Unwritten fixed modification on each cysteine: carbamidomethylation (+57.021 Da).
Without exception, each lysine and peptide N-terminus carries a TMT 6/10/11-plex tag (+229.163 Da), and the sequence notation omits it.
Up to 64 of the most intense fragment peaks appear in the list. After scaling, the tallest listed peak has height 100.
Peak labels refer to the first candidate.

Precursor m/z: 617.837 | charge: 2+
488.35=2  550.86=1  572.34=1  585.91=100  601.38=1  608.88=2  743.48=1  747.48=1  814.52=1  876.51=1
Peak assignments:
488.35  b2+ +EE
743.48  b5+ +LAA
814.52  b6+ +A
608.88  p-H2O++
Suggested sequence: EELAAAM[+15.9949]VR
ID confidence: strong
Alternatives: none in contention
Modifications: oxidation on M7; Explained intensity: 6%; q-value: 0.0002; Protein's organism: Homo sapiens; Precursor neutral mass: 1233.659 Da

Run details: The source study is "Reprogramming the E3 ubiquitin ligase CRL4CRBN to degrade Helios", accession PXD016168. The sample was obtained from Homo sapiens. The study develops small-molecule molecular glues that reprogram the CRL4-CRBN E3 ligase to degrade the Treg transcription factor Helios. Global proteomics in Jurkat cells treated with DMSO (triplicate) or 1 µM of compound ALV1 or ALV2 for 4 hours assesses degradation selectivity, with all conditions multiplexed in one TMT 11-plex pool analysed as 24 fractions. The sample: run type: fraction series; strain: Jurkat; material: cells; health: T-cell acute lymphoblastic leukemia cell line; time: 4 hours; tmt channels: vehicle (DMSO) x3, ALV1 1 µM, ALV2 1 µM; fraction: 23. enzyme=trypsin. Data were collected with CID fragmentation on Orbitrap Fusion Lumos. Low-resolution MS/MS; allow 0.5 m/z on fragment masses.